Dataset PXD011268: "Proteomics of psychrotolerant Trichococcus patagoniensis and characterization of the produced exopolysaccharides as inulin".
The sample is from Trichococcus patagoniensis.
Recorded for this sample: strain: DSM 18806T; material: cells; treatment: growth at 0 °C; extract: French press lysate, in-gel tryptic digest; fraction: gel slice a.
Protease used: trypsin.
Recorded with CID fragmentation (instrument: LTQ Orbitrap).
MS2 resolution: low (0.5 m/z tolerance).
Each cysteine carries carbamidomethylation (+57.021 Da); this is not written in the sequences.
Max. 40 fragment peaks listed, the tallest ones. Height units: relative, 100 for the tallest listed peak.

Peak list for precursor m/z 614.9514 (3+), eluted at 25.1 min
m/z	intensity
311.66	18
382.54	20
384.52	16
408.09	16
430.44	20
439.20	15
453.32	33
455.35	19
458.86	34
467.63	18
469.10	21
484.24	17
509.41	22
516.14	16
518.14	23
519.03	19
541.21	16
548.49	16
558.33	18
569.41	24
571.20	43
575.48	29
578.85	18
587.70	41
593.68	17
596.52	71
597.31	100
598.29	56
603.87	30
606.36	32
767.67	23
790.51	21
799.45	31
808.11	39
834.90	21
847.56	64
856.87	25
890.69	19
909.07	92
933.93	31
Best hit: MNFKDQGITDEM(+15.99)LER
Confidence: confident, 99%
Modified residues: oxidation on M12 | Elemental formula: C76H123N21O28S2 | Matched intensity: 19% | Bond coverage: 5 of 14 | Protein: Aldehyde-alcohol dehydrogenase (C8U37_1337, A0A2T5I843) | Protein positions: 816-830 | Taxon: Trichococcus patagoniensis | Observed mass: 1841.832 Da | Order taken from the database: F3-I8, D10-E14
Assigned peaks:
mz,ion
808.11,y6
458.86,b8-H2O++
799.45,y13++
856.87,y14++
518.14,b9++
509.41,b9-H2O++
834.90,b14++
455.35,y7++
467.63,b8++